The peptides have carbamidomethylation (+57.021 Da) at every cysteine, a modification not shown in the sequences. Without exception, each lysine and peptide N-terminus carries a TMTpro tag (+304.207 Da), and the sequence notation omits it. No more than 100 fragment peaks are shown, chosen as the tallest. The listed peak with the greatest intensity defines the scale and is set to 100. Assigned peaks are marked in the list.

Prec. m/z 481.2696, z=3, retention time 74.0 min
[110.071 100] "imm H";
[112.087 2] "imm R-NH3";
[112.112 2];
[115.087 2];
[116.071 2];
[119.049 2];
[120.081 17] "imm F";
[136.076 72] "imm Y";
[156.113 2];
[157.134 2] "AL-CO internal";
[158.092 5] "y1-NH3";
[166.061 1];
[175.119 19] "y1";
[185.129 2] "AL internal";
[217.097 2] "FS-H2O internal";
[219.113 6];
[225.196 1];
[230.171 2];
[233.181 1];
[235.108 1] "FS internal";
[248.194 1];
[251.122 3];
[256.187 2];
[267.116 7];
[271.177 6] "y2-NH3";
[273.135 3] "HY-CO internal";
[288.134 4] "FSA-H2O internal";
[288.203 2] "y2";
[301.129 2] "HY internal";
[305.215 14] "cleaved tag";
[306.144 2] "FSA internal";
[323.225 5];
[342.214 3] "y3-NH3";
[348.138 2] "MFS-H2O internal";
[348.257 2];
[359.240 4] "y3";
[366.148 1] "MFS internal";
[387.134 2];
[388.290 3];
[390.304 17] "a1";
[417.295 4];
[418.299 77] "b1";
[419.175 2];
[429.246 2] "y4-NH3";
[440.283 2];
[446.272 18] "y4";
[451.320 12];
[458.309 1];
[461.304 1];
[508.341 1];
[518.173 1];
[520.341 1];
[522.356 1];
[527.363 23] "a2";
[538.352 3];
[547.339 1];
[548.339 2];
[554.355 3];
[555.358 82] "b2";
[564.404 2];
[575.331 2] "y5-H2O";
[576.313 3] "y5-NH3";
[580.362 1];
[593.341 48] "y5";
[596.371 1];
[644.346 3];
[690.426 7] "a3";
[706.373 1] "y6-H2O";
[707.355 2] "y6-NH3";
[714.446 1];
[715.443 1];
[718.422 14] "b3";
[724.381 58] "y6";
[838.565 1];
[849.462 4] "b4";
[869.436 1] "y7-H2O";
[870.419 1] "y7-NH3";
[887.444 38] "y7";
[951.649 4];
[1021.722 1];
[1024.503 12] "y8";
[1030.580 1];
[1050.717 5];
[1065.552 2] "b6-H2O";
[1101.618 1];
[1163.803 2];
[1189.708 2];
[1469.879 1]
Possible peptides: {"LHYMFSALR": "confident"}
PTMs: only the fixed ones | Calculated monoisotopic mass: 1440.7872 Da | Matched intensity: 85% | Protein: WASH complex subunit 4 (Washc4, A0ABK0LHS6) | Species: Rattus norvegicus | Residues the ladder does not order: none

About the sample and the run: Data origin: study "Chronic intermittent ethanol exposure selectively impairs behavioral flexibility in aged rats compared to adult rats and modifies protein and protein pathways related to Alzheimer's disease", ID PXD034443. The sample analysed here came from Rattus norvegicus. Proteolysis: trypsin. Run on Q Exactive HF.